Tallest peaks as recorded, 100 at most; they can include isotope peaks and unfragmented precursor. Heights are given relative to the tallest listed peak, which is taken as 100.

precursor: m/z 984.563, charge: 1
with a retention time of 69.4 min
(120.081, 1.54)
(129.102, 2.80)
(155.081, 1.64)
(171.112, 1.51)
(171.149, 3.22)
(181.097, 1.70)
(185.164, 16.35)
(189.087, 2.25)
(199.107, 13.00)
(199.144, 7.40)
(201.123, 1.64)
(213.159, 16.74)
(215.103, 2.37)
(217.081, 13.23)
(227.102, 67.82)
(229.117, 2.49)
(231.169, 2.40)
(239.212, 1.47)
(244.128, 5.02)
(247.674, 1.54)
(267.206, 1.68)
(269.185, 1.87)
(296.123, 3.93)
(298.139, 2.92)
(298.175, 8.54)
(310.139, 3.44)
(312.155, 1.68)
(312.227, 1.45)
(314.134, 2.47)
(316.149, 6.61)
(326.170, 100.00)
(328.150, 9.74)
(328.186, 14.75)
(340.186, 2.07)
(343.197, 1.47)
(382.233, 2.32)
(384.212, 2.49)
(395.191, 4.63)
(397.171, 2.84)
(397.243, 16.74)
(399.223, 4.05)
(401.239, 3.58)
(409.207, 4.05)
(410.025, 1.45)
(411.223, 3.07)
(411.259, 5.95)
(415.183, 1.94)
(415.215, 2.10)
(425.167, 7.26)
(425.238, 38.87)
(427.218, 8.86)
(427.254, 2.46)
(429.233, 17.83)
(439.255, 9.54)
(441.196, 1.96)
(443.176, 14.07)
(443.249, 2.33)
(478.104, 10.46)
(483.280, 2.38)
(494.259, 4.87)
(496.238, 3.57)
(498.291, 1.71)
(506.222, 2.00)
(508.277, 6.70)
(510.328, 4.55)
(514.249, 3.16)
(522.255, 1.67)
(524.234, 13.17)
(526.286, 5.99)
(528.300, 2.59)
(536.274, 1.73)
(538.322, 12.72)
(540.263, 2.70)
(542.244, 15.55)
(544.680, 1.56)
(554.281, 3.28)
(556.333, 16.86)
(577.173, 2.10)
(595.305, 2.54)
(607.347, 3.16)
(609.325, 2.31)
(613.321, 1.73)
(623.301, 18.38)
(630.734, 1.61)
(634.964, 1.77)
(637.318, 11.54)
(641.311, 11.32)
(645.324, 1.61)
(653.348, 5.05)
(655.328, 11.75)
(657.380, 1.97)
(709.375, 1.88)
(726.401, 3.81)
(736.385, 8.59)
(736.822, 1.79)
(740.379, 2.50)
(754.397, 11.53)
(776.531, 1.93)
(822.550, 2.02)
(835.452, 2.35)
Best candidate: IVDTPEVVL
Conf.: 99%
Monoisotopic mass: 983.5539 Da; Explained intensity: 51%; Organism: Homo sapiens; Observed mass: 983.556 Da
Annotated peaks: 185.164 -> a(2) | 213.159 -> b(2) | 231.169 -> y(2) | 296.123 -> internal DTP-H2O | 298.139 -> internal VDT-H2O | 310.139 -> internal TPE-H2O | 312.227 -> y(3)-H2O | 314.134 -> internal DTP | 316.149 -> internal VDT | 326.170 -> internal PEV | 328.150 -> internal TPE | 328.186 -> b(3) | 401.239 -> a(4) | 411.223 -> b(4)-H2O | 425.238 -> internal PEVV | 427.218 -> internal TPEV | 429.233 -> b(4) | 443.176 -> internal DTPE | 498.291 -> a(5) | 508.277 -> b(5)-H2O | 526.286 -> b(5) | 538.322 -> y(5)-H2O | 556.333 -> y(5) | 637.318 -> b(6)-H2O | 655.328 -> b(6) | 657.380 -> y(6) | 726.401 -> a(7) | 736.385 -> b(7)-H2O | 754.397 -> b(7) | 835.452 -> b(8)-H2O

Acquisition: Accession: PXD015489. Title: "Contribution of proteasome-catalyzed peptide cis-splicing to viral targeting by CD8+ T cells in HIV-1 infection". The biological source of the sample is Homo sapiens. No digest: the peptides were measured without adding a protease. Instrument used: Orbitrap Fusion Lumos.